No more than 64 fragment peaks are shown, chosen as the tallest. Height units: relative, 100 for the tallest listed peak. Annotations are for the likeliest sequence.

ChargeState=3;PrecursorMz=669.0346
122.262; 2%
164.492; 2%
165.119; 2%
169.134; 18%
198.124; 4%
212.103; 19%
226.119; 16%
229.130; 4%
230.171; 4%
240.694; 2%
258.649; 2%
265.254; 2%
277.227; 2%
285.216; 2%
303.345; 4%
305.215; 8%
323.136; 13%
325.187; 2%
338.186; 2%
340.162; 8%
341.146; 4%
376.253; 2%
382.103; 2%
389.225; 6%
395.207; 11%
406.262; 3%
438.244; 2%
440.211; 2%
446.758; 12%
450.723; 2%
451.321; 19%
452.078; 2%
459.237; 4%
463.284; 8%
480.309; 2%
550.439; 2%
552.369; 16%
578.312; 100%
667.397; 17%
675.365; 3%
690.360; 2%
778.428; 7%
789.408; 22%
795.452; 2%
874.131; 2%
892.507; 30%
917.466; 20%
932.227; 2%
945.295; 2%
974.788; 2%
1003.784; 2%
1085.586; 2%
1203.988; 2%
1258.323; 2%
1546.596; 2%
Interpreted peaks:
451.321  y1 +K(tmtpro)
552.369  y2 +T
667.397  y3 +D
795.452  y4 +Q
892.507  y5 +P
446.758  y5(2+)
406.262  b1 +(tmtpro)-T
463.284  b2 +G
578.312  b3 +D
675.365  b4 +P
789.408  b5 +N
917.466  b6 +Q
778.428  y4-NH3
389.225  y4-H2O(2+)
438.244  y5-NH3(2+)
198.124  QP-CO internal
212.103  PN internal
226.119  QP internal
325.187  QPV internal
340.162  PNQ internal
341.146  PQD internal
305.215  cleaved tag
Assignment: (tmtpro)-TGDPNQPVPQDTK(tmtpro) 99%
Molecular formula: C74[13C]14H143N19[15N]4O29
Mass error: +2.3 ppm
Matched intensity: 75%
Bond coverage: 11 of 12
Neutral mass: 2004.082 Da

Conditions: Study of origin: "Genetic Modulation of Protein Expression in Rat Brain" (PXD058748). Species: Rattus norvegicus. Sample details: material: whole brain. Digestion was done with trypsin. The fragmentation method was HCD, and the measurements were made on Orbitrap Fusion.